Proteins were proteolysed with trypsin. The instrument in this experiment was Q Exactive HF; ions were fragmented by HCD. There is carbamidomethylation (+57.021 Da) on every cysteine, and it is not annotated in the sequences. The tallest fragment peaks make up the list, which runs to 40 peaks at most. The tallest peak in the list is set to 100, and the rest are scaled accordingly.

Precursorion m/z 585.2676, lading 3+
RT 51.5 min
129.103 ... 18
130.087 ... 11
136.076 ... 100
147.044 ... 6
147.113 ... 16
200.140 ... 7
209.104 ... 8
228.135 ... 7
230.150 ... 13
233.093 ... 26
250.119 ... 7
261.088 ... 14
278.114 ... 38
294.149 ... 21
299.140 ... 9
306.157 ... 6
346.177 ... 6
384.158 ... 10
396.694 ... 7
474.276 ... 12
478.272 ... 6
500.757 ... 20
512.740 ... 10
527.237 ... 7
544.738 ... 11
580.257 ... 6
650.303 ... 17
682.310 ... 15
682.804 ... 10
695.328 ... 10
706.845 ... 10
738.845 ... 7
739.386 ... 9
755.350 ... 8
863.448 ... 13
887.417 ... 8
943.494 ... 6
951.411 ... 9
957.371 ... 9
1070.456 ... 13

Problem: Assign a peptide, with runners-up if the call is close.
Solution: YNIGFAHNDEDAIM(+15.99)K
P(correct): 99%

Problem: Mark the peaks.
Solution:
129.10  y1-H2O
130.09  y1-NH3
136.08  Y immonium
147.11  y1
200.14  int NI-CO
209.10  int AH
228.14  int NI
230.15  y2-CH4SO
250.12  a2
261.09  b2-NH3
278.11  b2
294.15  y2
478.27  y4
512.74  y9-CH4SO++
544.74  y9++
580.26  y10++
706.85  y13-CH4SO++
738.85  y13++
887.42  y8-CH4SO
951.41  y8
1070.46  y9-H2O

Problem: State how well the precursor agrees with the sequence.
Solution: Since the calculated m/z is 585.2665, the error works out to +1.8 ppm.

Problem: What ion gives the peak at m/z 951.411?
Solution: The signal at m/z 951.411 corresponds to y8, namely the last 8 residues (NDEDAIMK), charge 1+.

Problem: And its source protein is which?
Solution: Outer membrane protein (PBR_0606, D8DZK0), residues 303 to 317.